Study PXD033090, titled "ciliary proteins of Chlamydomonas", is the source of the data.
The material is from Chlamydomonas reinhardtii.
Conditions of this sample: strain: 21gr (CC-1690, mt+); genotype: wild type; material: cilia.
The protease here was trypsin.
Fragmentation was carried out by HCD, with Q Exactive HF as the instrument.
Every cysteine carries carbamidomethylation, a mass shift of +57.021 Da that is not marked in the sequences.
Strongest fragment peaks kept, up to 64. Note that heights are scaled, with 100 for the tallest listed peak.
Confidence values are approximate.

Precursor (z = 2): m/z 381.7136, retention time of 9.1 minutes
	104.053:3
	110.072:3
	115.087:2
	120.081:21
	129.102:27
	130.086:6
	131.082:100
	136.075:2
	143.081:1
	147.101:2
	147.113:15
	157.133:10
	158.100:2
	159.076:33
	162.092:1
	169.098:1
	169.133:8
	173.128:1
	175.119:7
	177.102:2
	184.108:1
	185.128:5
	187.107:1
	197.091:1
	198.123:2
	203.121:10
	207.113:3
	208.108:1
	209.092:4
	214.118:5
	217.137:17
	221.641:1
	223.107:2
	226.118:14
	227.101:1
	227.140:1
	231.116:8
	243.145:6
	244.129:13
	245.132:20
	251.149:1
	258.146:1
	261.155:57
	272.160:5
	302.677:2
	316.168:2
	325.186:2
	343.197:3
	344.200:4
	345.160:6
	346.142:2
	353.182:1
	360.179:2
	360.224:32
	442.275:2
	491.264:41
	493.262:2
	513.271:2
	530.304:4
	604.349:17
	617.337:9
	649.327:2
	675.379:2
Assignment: SAIMVNK (high)
Modified residues: none; Calculated monoisotopic mass: 761.4106 Da; Precursor mass error: +2.7 ppm; Backbone bonds with an ion: 6 of 6; Measured neutral mass: 761.413 Da
Assignments:
imm. M	104.053
y1-H2O	129.102
y1-NH3	130.086
a2	131.082
y1	147.113
int(AI-CO)	157.133
b2	159.076
int(AI)	185.128
int(MV-CO)	203.121
int(VN)	214.118
int(IM-CO)	217.137
int(MV)	231.116
y2-H2O	243.145
y2-NH3	244.129
int(IM)	245.132
y2	261.155
b3	272.160
y5^2+	302.677
int(AIM)	316.168
y3-NH3	343.197
int(IMV)	344.200
int(MVN)	345.160
y3	360.224
y4	491.264
y5	604.349
y6	675.379